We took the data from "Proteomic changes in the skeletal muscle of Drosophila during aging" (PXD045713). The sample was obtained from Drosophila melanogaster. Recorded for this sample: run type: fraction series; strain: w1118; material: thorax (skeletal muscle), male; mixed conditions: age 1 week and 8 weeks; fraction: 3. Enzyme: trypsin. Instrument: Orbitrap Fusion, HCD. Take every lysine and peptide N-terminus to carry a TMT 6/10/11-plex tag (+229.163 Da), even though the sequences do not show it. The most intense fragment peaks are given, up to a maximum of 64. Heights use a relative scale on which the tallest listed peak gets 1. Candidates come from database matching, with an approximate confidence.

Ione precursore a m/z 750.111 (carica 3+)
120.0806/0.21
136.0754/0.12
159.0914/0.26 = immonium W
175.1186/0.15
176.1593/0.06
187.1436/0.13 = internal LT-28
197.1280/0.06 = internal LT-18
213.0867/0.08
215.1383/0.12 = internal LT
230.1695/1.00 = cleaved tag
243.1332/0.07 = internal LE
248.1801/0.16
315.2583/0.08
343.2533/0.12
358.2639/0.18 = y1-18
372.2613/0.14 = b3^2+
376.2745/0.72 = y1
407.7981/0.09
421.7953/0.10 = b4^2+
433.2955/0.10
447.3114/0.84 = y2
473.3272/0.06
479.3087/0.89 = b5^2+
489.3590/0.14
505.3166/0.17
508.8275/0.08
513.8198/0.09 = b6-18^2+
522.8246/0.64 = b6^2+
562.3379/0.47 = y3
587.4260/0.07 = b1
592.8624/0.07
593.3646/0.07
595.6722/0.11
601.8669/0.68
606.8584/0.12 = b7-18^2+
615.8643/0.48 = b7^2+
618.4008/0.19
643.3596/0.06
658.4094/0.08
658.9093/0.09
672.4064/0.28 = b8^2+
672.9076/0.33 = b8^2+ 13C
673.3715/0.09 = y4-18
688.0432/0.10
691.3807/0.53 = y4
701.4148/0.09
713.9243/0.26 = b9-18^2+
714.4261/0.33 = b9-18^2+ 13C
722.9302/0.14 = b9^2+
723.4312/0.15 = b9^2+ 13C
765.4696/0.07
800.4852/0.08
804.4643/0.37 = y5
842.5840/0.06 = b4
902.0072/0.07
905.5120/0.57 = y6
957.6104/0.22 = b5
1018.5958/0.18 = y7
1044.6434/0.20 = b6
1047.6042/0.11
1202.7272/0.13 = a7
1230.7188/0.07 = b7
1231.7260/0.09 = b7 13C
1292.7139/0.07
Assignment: KGVVDSWLTLEDAK [very high, 99%]
Modified residues: only the fixed ones
Elemental formula: C94[13C]12H173N20[15N]3O29
Matched intensity: 74%
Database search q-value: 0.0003
Neutral mass: 2247.311 Da